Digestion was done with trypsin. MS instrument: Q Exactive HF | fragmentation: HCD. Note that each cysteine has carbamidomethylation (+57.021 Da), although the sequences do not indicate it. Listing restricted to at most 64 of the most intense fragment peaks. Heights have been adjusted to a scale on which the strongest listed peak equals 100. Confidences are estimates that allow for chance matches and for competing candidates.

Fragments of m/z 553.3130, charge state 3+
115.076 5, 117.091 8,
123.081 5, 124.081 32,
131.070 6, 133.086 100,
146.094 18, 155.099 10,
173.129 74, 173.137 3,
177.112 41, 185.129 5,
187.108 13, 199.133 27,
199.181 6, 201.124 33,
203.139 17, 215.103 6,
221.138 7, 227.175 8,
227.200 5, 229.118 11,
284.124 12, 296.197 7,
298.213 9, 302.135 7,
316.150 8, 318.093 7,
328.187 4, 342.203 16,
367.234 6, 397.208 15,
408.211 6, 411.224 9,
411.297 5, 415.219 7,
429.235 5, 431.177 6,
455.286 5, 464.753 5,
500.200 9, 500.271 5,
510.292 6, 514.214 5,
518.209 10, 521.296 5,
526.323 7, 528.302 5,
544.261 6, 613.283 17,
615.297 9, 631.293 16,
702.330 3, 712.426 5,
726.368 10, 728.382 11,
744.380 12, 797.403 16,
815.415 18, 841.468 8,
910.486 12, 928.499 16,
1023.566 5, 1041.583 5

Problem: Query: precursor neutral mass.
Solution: Applying (m/z − 1.00728) × 3 yields 1656.917 Da.

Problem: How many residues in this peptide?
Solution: Number of residues: 16.

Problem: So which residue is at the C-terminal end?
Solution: That is alanine (A).

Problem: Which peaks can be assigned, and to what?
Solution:
y2 +IA 203.14
b2 +TV 201.12
b3 +D 316.15
b5 +SD 518.21
b6 +L 631.29
b7 +I 744.38
b8 +A 815.42
b9 +L 928.50
b10 +L 1041.58
y2-H2O 185.13
y7-H2O 712.43
b5-H2O 500.20
b6-H2O 613.28
b7-H2O 726.37
b8-H2O 797.40
b9-H2O 910.49
b10-H2O 1023.57
a2 173.13
VDS-H2O internal 284.12
LIA internal 298.21
VDS internal 302.14
DSD internal 318.09
LDV internal 328.19
DLI internal 342.20
LIAL internal 411.30
LDVS internal 415.22
SDLI internal 429.24
DSDL internal 431.18
LLLD internal 455.29

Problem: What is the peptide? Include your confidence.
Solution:
- TVDSDLIALLLDVSIA, probability 99%

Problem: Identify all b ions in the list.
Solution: b2, b3, b5, b6, b7, b8, b9 and b10.

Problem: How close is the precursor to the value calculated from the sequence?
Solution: Theory gives m/z 553.3135; the error is then -0.8 ppm.